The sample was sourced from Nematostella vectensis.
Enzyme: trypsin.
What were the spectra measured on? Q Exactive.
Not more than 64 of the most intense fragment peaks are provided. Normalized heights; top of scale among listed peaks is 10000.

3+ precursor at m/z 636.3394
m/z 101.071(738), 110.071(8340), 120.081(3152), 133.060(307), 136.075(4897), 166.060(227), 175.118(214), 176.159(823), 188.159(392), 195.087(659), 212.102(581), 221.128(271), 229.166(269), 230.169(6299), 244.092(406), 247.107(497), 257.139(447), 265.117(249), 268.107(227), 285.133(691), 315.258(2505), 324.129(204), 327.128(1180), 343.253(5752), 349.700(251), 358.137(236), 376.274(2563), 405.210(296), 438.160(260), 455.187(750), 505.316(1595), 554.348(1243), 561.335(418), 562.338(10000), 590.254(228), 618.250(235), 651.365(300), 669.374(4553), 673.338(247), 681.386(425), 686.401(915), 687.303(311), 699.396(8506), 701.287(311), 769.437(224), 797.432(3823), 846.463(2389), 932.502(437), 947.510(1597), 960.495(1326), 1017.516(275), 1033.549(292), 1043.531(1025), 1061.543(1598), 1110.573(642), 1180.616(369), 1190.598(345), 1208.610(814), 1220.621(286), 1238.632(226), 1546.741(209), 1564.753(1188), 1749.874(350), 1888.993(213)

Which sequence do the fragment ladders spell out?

With m/z 636.3394 and charge 3+, the precursor has a neutral mass of 1905.996 Da.

Reading the y ions from the C-terminus, with water plus a proton (19.018) as the start:
y1 376.274: +357.256 = K(+229.16)
y2 505.316: +129.042 = E
y3 562.338: +57.022 = G
y4 699.396: +137.058 = H
y5 846.463: +147.067 = F
y6 947.510: +101.047 = T
y7 1110.573: +163.063 = Y
y8 1238.632: +128.059 = Q
y(n) 1564.753: +326.121 = perhaps Y + Y
From the last y ion to the whole peptide (MH+): 342.25 = L/I with the terminal +229.16

b series read N-terminus first; origin at a proton (1.007):
b1 343.253: +342.246 = L/I with the terminal +229.16
b3 554.348: +211.095 = a mass that would fit N + P
b4 669.374: +115.026 = D
b5 797.432: +128.058 = Q
b6 960.495: +163.063 = Y
b7 1061.543: +101.048 = T
b8 1208.610: +147.067 = F

Partial sequence: (+229.16)-L[211.095 Da]DQYTFHGEK(+229.16). Read L as L or I.

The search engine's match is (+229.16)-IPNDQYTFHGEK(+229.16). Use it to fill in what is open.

211.095 = PN (calculated 211.096)
Calculated mass 1905.999 Da; observed 1905.996 Da.

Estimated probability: 0.99
Ion assignments: 101.071 immonium Q; 110.071 immonium H; 120.081 immonium F; 136.075 immonium Y; 195.087 internal HG; 212.102 internal PN; 230.169 cleaved tag; 244.092 internal DQ; 247.107 internal YT-H2O; 257.139 internal FH-CO; 265.117 internal YT; 285.133 internal FH; 315.258 a1; 324.129 internal HGE; 327.128 internal PND; 343.253 b1; 358.137 internal NDQ; 376.274 y1; 455.187 internal PNDQ; 505.316 y2; 554.348 b3; 562.338 y3; 618.250 internal PNDQY; 651.365 b4-H2O; 669.374 b4; 673.338 b9(2+); 681.386 y4-H2O; 699.396 y4; 769.437 a5; 797.432 b5; 846.463 y5; 932.502 a6; 947.510 y6; 960.495 b6; 1033.549 a7; 1043.531 b7-H2O; 1061.543 b7; 1110.573 y7; 1180.616 a8; 1190.598 b8-H2O; 1208.610 b8; 1220.621 y8-H2O; 1238.632 y8; 1546.741 y11-H2O; 1564.753 y11